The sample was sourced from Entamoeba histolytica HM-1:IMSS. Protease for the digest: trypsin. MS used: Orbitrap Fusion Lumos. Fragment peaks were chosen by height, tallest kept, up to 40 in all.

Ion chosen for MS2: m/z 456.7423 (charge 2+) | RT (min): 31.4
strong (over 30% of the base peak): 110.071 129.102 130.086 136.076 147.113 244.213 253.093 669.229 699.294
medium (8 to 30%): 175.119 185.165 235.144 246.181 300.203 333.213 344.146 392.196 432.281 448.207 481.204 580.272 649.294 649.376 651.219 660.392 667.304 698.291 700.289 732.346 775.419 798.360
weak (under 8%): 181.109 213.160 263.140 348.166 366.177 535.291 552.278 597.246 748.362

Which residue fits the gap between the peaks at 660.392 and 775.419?
That is a gap of 115.027, so it matches aspartate (D) (residue mass 115.027).

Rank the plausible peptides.
HDLDVSVK
Estimated confidence: 0.99

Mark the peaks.
y1 +K 147.113
y2 +V 246.181
y3 +S 333.213
y4 +V 432.281
y6 +LD 660.392
y7 +D 775.419
b2 +HD 253.093
b3 +L 366.177
b4 +D 481.204
b5 +V 580.272
b6 +S 667.304
y1-H2O 129.102
y1-NH3 130.086
b3-H2O 348.166
b6-H2O 649.294
b7-H2O 748.362
a5 552.278
internal DLD 344.146
Imm-H 110.071

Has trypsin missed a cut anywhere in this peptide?
No.